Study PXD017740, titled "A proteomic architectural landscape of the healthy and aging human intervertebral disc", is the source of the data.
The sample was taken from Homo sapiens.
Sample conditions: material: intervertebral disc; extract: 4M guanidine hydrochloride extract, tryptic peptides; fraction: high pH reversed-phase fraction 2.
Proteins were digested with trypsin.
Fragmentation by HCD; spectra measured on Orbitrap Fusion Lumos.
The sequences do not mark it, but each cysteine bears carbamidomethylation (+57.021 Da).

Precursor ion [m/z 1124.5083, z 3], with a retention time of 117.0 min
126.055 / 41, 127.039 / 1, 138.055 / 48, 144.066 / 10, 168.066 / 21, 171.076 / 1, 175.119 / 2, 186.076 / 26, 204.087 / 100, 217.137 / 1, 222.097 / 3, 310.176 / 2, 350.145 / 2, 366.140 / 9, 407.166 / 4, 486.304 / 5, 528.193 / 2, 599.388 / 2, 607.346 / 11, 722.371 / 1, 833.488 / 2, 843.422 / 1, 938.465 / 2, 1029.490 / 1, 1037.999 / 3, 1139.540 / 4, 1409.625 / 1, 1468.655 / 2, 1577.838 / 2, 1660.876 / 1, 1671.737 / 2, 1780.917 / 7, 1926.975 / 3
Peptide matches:
1. MIENGSLSFLPTLR, glycosylated (about 1794 Da of glycan, composition uncertain) - fairly confident
Measured neutral mass: 3370.503 Da
Annotation:
  175.119 y1
  486.304 y4
  599.388 y5
  833.488 y7
  217.137 a2
  138.055 HexNAc fragment
  144.066 HexNAc fragment
  168.066 HexNAc-2H2O
  186.076 HexNAc-H2O
  204.087 HexNAc
  366.140 HexHexNAc
  528.193 Hex2HexNAc
  1577.838 Y0
  1780.917 Y1
  1926.975 Y1+Fuc